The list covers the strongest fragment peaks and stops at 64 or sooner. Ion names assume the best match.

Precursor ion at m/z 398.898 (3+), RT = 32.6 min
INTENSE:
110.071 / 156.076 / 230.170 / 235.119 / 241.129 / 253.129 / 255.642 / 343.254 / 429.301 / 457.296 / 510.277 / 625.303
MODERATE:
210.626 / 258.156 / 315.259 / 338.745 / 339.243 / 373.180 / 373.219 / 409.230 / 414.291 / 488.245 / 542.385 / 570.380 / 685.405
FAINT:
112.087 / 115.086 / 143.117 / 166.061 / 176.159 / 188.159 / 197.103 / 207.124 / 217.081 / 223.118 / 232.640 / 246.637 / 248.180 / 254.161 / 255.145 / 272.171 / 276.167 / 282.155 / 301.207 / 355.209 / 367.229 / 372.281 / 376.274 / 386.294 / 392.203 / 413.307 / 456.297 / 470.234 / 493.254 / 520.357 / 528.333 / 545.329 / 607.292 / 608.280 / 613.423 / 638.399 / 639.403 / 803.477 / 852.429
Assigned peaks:
y_1 156.076
y_2 253.129
y_3 409.230
y_4 510.277
y_4^2 255.642
y_5 625.303
y_8 852.429
b_1 343.254
b_3 457.296
b_4 570.380
b_5 685.405
y_2-H2O 235.119
y_3-NH3 392.203
y_4-NH3 493.254
y_4-H2O^2 246.637
y_5-H2O 607.292
y_5-NH3 608.280
a_1 315.259
a_2 372.281
a_3 429.301
a_4 542.385
internal DT 217.081
internal RP 254.161
internal TR 258.156
internal TRP 355.209
internal DTR 373.180
internal DTRP 470.234
Imm-H 110.071
Imm-R-NH3 112.087
cleaved tag 230.170
ID: (+229.16)-LGGLDTRPH
ID confidence: 0.99
Theoretical neutral mass: 1193.6720 Da
Matched intensity: 73%
Cleavages seen: 7 of 8
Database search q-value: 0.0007
Precursor neutral mass: 1193.672 Da

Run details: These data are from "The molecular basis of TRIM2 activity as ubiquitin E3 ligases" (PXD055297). Organisms in this study: Homo sapiens and Mus musculus. The sample: method: TMT isobaric labelling, high pH reversed-phase fractionation, nanoLC-MS/MS DDA; fraction: fraction 11. enzyme=trypsin. Fragmentation technique: HCD.